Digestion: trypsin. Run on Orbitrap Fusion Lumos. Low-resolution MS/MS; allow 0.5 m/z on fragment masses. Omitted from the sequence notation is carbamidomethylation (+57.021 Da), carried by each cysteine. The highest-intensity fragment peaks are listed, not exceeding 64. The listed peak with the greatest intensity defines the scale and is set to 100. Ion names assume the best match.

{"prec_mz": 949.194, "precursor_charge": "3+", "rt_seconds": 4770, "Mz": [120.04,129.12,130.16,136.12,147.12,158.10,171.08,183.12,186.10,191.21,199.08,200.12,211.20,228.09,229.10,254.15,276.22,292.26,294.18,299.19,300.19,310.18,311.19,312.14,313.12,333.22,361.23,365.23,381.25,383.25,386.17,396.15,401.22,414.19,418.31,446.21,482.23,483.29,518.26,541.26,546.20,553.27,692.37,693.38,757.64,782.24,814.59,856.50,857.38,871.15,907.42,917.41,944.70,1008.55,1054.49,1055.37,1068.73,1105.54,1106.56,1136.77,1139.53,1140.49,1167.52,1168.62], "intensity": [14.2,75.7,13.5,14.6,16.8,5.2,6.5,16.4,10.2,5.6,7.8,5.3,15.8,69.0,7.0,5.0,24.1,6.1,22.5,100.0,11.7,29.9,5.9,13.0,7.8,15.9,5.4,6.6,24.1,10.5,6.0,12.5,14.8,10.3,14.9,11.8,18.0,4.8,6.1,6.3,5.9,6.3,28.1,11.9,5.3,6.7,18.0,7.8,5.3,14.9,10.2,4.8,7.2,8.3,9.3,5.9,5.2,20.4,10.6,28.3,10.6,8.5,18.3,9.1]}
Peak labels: 120.04 imm F; 129.12 y1-H2O; 136.12 imm Y; 147.12 y1; 191.21 y3 2+; 228.09 b2; 299.19 b3; 310.18 y2; 381.25 y3; 446.21 b4; 482.23 y4; 483.29 y4 isotope; 553.27 y11 2+; 692.37 y6; 693.38 y6 isotope; 814.59 b15 2+; 871.15 b16 2+; 907.42 y9; 944.70 y18 2+; 1008.55 y10; 1068.73 b21-H2O 2+; 1105.54 y11; 1106.56 y11 isotope; 1136.77 y22 2+
Match: INAFKPTADRPFVLGLPTGGTPLTAYK
Assignment confidence: 0.99
Next best: n/a
Modified residues: none; Elemental formula: C133H209N33O36; Calculated monoisotopic mass: 2844.5538 Da; Backbone bonds with an ion: 14 of 26; Measured neutral mass: 2844.560 Da